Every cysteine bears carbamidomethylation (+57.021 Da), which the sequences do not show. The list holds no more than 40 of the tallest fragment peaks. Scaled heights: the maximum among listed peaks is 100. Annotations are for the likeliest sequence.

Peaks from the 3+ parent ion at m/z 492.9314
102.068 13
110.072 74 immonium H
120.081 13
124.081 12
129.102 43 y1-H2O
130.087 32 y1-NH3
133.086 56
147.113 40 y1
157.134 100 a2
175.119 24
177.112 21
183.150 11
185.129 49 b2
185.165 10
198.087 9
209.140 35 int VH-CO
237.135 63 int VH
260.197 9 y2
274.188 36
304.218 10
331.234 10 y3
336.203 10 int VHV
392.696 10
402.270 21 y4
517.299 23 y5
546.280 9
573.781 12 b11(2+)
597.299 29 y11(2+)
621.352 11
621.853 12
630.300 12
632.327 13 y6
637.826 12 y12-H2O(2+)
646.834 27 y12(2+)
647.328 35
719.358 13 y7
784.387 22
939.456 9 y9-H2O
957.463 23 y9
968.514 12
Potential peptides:
1. ALVHVHTSN(deam)N(deam)AALK (confidence 0.99)
Molecular formula: C64H105N19O21 | Calculated monoisotopic mass: 1475.7732 Da | Share of listed intensity explained: 66% | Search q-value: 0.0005 | Protein: Ferredoxin--NADP reductase 1 (H16_A1199, Q0KCD1)

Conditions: Sample source (organism): Cupriavidus necator H16. Recorded for this sample: strain: H16 (DSM 428); genome: GCA_000009285.2; material: whole cells; setting: chemostat steady state; medium: minimal medium, ammonium limitation (fructose carbon source); dilution rate: 0.25 per hour. Proteins were subjected to digestion with trypsin. For these measurements the instrument was Q Exactive HF and fragmentation was done by HCD.